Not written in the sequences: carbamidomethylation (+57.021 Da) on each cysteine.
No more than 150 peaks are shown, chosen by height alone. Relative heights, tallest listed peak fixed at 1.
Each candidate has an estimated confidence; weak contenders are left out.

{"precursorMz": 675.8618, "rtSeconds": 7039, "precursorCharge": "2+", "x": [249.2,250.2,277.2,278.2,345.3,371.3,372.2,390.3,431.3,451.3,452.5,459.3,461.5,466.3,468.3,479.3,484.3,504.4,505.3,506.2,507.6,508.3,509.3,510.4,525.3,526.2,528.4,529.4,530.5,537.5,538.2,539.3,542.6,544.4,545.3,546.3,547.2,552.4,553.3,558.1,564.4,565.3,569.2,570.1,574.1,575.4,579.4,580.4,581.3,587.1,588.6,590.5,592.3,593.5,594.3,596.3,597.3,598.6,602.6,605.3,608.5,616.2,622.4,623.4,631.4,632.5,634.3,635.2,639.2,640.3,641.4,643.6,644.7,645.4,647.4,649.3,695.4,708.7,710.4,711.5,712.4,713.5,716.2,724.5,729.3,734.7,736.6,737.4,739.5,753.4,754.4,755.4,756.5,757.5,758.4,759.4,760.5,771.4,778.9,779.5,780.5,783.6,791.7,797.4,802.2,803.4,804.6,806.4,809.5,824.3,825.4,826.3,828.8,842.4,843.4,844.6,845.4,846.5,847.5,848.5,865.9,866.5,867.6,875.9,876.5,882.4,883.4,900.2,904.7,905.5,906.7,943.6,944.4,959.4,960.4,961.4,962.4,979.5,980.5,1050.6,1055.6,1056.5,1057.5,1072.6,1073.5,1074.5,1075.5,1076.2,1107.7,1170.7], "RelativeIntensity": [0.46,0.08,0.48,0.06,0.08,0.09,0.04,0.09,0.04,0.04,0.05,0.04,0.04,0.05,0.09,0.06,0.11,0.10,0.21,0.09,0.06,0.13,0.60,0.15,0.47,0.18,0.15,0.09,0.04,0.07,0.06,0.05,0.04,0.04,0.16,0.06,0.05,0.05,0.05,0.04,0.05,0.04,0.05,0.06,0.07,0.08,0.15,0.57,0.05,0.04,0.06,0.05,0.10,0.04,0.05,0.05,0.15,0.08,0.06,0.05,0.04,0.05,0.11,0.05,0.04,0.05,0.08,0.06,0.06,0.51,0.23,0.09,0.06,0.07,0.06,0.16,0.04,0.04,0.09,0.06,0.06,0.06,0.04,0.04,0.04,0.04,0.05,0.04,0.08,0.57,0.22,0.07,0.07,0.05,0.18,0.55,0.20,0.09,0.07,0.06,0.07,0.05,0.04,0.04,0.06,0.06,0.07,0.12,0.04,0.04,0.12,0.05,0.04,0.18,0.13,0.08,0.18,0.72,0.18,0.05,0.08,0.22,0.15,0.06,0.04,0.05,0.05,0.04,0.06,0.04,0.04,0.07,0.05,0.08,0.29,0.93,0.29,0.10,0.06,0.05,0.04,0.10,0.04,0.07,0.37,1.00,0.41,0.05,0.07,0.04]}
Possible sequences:
- LEQLIIDSYEK (prob. 99%)
Modifications: none; Chemical formula: C61H99N13O21; Precursor error: +0.9 ppm; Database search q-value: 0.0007; Protein: DNA mismatch repair protein Mlh3 (MLH3, Q9UHC1); Protein positions: 1233-1243; Organism: Homo sapiens; Neutral mass: 1349.709 Da
Marked peaks:
ion	m/z
b3	371.3
b4	484.3
b5	597.3
b6	710.4
b7	825.4
y4-H2O	508.3
b4-H2O	466.3
b5-H2O	579.4
b5-NH3	580.4
b5-NH3 iso1	581.3
b6 iso1	711.5
b7 iso1	826.3

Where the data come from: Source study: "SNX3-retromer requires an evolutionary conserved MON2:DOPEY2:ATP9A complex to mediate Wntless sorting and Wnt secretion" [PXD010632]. Sampled organism(s): Homo sapiens. The sample: strain: RPE-1; material: cell lysate; extract: GFP nanotrap immunoprecipitation; silac channels: GFP (light), GFP-SNX3 (medium), GFP-SNX12 (heavy). enzyme=trypsin. Which instrument and fragmentation? LTQ Orbitrap Velos and CID. Expect fragment mass errors of up to 0.5 m/z.